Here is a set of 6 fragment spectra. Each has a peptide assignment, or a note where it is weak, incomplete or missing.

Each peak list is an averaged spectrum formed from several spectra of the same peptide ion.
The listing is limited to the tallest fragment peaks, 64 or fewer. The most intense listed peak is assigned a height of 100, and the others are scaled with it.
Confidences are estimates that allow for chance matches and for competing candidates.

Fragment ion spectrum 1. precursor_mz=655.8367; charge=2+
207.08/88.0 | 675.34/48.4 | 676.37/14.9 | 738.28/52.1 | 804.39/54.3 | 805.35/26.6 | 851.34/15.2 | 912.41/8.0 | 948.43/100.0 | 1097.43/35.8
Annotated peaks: 675.34 = y6; 804.39 = y7 +E; 676.37 = y6 iso1; 805.35 = y7 iso1
Candidate peptides:
1. LTYEEGVQMLK (low)

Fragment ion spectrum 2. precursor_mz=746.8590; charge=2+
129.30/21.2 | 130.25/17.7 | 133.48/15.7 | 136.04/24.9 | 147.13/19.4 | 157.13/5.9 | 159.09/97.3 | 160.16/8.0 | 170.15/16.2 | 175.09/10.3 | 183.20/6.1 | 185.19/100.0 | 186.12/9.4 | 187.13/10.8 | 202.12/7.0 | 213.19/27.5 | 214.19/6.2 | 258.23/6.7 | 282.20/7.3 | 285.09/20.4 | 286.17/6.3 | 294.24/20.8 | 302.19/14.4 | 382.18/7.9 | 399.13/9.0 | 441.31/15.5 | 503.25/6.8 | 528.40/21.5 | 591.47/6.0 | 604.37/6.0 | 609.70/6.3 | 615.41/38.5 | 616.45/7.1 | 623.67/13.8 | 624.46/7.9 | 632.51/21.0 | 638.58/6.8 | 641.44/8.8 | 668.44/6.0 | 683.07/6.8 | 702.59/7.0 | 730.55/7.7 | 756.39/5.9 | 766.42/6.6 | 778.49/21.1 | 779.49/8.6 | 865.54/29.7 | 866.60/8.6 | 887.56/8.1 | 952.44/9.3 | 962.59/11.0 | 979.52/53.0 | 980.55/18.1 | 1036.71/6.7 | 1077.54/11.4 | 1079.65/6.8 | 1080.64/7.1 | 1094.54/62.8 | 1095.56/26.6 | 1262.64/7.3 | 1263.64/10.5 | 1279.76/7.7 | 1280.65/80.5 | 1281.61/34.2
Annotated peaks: 147.13 = y1 +K; 294.24 = y2 +F; 441.31 = y3 +F; 528.40 = y4 +S; 615.41 = y5 +S; 778.49 = y6 +Y; 865.54 = y7 +S; 979.52 = y8 +N; 1094.54 = y9 +D; 1280.65 = y10 +W; 213.19 = b2 +LV; 1077.54 = y9-NH3; 1262.64 = y10-H2O; 1263.64 = y10-NH3; 185.19 = a2; 136.04 = imm(Y); 159.09 = imm(W); 616.45 = y5 iso1; 779.49 = y6 iso1; 866.60 = y7 iso1; 980.55 = y8 iso1; 1095.56 = y9 iso1; 1281.61 = y10 iso1
Candidate peptides:
1. LVWDNSYSSFFK (very high)
Modifications: none; Chemical formula: C72H97N15O20; Matched intensity: 66%

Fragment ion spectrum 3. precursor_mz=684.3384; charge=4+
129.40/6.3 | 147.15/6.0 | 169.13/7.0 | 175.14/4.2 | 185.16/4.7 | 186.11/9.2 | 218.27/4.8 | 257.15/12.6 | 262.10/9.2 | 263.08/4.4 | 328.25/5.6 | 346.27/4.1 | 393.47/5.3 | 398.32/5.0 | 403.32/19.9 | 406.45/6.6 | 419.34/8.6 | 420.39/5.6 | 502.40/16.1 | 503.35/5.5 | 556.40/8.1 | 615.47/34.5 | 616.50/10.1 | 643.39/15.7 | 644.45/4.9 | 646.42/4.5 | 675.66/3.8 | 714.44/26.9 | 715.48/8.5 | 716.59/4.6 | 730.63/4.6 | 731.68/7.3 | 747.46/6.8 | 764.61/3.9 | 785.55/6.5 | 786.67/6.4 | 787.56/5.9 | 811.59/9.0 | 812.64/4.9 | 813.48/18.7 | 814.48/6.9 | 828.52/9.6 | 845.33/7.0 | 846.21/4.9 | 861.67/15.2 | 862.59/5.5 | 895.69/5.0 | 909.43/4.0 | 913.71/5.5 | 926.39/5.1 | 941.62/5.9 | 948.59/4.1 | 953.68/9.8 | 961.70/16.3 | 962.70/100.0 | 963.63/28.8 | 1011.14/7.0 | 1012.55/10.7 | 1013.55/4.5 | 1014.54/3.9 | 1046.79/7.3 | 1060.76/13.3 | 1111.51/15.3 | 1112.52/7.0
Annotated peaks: 147.15 = y1 +K; 218.27 = y2 +A; 346.27 = y4 +GA; 403.32 = y5 +G; 502.40 = y6 +V; 615.47 = y7 +L; 811.59 = y9 +PV; 406.45 = y9++; 961.70 = y18++; 1046.79 = y20++ +AV; 643.39 = b5; 813.48 = b7 +AV; 861.67 = b14++; 962.70 = b16++ +SD; 1060.76 = b18++ +PV; 328.25 = y4-H2O; 953.68 = b16-H2O++; 714.44 = b6 or y8; 503.35 = y6 iso1; 616.50 = y7 iso1; 644.45 = b5 iso1; 812.64 = y9 iso1; 814.48 = b7 iso1
Candidate peptides:
1. LEREDAVPYDRDFDSDPVLVGGAAK (very high)
Modifications: none; Chemical formula: C119H184N32O42; Matched intensity: 56%

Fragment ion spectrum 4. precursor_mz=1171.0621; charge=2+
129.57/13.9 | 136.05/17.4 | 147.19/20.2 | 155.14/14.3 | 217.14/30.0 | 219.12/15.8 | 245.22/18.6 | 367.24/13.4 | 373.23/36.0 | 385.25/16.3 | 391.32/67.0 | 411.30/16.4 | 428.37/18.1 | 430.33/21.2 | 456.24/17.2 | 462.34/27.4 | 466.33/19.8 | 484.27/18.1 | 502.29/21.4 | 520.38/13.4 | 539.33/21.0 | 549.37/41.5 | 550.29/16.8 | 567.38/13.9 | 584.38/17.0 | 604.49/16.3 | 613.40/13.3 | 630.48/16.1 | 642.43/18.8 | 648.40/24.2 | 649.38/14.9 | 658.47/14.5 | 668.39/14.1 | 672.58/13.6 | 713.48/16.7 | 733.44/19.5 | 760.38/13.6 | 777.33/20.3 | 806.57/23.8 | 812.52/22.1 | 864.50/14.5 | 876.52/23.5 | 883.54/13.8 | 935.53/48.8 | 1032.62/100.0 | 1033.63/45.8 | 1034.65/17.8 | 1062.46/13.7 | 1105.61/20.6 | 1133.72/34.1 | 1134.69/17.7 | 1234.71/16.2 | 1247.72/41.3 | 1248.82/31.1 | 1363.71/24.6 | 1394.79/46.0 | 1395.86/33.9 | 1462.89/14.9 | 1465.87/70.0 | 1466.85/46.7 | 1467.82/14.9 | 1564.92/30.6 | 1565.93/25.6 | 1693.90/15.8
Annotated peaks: 147.19 = y1 +K; 391.32 = y3 +PF; 462.34 = y4 +A; 549.37 = y5 +S; 806.57 = y8 +GTV; 935.53 = y9 +E; 1032.62 = y10 +P; 1133.72 = y11 +T; 567.38 = y11++; 1247.72 = y12 +N; 1394.79 = y13 +F; 1465.87 = y14 +A; 733.44 = y14++; 1564.92 = y15 +V; 1693.90 = y16 +E; 1062.46 = y20++; 219.12 = b2 +M(+15.99)A; 373.23 = b4 +GP; 520.38 = b5 +F; 777.33 = b7 +QE; 876.52 = b8 +V; 502.29 = b5-H2O; 760.38 = b7-NH3; 630.48 = y6-H2O or b6-H2O; 648.40 = b6 or y6; 550.29 = y5 iso1; 1033.63 = y10 iso1; 1134.69 = y11 iso1; 1248.82 = y12 iso1; 1395.86 = y13 iso1; 1466.85 = y14 iso1; 1565.93 = y15 iso1
Candidate peptides:
1. M(+15.99)AGPFQEVAFNTPEGTVSAPFK (very high)
Modifications: oxidation on M1; Chemical formula: C106H157N25O33S; Matched intensity: 65%

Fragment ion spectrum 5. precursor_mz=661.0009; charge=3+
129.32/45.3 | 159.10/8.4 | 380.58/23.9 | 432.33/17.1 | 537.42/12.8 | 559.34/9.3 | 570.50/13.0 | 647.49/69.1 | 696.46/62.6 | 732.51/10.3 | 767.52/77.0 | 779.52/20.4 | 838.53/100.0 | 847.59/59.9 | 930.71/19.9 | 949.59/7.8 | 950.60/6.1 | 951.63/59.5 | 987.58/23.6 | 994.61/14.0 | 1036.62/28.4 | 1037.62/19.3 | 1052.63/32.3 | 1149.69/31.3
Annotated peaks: 432.33 = y4; 647.49 = y6 +SQ; 847.59 = y8 +SL; 994.61 = y9 +M(+15.99); 696.46 = b6; 987.58 = b8 +QY; 129.32 = y1-H2O; 570.50 = y10-H2O++
Candidate peptides:
1. M(+15.99)ALNHLQYM(+15.99)SLSQSVVK (high)
Modifications: oxidation on M1 and oxidation on M9; Chemical formula: C85H141N23O27S2; Matched intensity: 39%

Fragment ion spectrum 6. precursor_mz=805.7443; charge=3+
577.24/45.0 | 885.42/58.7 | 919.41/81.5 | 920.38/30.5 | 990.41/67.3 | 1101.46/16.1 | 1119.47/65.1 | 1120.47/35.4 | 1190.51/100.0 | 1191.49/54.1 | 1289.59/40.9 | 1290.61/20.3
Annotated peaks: 577.24 = y5; 919.41 = y8 +TQL; 990.41 = y9 +A; 1119.47 = y10 +E; 1190.51 = y11 +A; 1289.59 = y12 +V; 885.42 = b9; 1101.46 = y10-H2O; 920.38 = y8 iso1; 1120.47 = y10 iso1; 1191.49 = y11 iso1; 1290.61 = y12 iso1
Candidate peptides:
1. QIADVVGAMLQVAEATQLEDGTR (high)
Modifications: none; Chemical formula: C101H171N29O37S; Matched intensity: 100%

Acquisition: The sample was prepared from Zea mays. The fragmentation method was HCD. Low-resolution MS/MS; allow 0.5 m/z on fragment masses.